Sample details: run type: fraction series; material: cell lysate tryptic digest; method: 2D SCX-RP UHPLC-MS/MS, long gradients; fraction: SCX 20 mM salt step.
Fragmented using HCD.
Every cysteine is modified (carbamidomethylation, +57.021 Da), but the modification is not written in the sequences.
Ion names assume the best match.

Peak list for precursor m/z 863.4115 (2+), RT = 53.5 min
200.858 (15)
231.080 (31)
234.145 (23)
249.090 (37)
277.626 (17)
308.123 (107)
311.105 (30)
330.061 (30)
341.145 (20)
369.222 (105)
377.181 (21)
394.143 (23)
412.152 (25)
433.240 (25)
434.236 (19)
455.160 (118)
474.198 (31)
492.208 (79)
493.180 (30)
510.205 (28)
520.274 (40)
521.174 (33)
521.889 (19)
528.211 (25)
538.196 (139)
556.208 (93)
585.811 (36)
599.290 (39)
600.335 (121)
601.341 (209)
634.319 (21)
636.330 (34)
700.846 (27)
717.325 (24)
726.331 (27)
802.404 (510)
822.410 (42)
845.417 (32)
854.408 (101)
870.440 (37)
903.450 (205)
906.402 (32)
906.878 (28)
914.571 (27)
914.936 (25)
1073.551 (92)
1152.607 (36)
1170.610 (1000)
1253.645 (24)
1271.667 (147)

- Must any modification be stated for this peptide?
  Yes. What should be reported: oxidation on M4.

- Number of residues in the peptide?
  The peptide is 17 residues long.

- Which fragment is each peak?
  1170.61 -> y12; 802.40 -> y8; 903.45 -> y9; 1271.67 -> y13; 538.20 -> b5-H2O; 455.16 -> b4; 308.12 -> b3; 854.41 -> prec-H2O++; 556.21 -> b5; 1073.55 -> y11; 492.21 -> b5-CH4SO; 520.27 -> y5; 249.09 -> int(M[Oxidation]T); 585.81 -> y12++; 1152.61 -> y12-H2O; 636.33 -> y13++; 906.40 -> b9-H2O; 231.08 -> int(M[Oxidation]T-H2O); 311.11 -> int(YM[Oxidation]); 700.85 -> y14-H2O++; 412.15 -> int(YM[Oxidation]T); 528.21 -> a5; 433.24 -> y4; 1253.65 -> y13-H2O; 234.15 -> y2; 394.14 -> int(YM[Oxidation]T-H2O); 634.32 -> y6

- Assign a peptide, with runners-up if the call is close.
  SGYM[Oxidation]TPGLTPANSQASK
Conf.: 99%

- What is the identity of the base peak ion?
  Ion: y12. m/z: 1170.610. Corresponds to the last 12 residues (PGLTPANSQASK), charge 1+.

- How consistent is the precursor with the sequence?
  The m/z calculates to 863.4093, so the error is +2.6 ppm.

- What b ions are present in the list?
  b3, b4 and b5.